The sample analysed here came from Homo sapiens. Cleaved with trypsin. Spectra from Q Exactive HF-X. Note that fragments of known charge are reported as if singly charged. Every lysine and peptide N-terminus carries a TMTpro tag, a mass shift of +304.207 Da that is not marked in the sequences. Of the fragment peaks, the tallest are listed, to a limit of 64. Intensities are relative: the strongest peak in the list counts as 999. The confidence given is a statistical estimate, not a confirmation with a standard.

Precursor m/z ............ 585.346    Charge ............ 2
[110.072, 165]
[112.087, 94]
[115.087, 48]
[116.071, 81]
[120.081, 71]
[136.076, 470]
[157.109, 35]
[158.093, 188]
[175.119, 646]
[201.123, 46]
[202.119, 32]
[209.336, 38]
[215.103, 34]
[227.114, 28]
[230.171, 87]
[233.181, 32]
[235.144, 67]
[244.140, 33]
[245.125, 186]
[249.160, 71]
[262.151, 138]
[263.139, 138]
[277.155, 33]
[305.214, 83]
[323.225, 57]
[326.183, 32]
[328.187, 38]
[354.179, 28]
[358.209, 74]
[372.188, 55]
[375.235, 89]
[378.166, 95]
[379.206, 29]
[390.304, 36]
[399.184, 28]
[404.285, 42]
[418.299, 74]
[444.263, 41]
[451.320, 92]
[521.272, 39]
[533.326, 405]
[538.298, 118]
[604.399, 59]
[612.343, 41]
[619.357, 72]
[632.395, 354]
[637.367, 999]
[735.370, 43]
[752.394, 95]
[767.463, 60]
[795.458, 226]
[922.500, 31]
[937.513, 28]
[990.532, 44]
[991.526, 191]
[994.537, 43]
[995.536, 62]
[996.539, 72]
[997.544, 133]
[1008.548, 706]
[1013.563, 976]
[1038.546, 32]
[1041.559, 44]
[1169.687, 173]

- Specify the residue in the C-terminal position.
  Arginine (R)

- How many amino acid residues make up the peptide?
  Residue count: 7.

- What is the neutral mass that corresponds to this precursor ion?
  1168.677 Da = 2 × (m/z − 1.00728).

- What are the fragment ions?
  112.09 [imm(R-NH3)] | 136.08 [imm(Y)] | 157.11 [y1-H2O] | 158.09 [y1-NH3] | 175.12 [y1] | 201.12 [int(IS)] | 215.10 [int(DV)] | 235.14 [int(VY-CO)] | 244.14 [y2-H2O] | 245.13 [y2-NH3] | 249.16 [int(YI-CO)] | 262.15 [y2] | 263.14 [int(VY)] | 277.16 [int(YI)] | 305.21 [intact tag] | 358.21 [y3-NH3] | 375.24 [y3] | 378.17 [int(DVY)] | 390.30 [a1] | 418.30 [b1] | 521.27 [y4-NH3] | 533.33 [b2] | 538.30 [y4] | 604.40 [a3] | 619.36 [y5-H2O] | 632.40 [b3] | 637.37 [y5] | 735.37 [y6-NH3] | 752.39 [y6] | 767.46 [a4] | 795.46 [b4] | 1169.69 [precursor]

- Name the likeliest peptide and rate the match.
  LDVYISR, probability 99%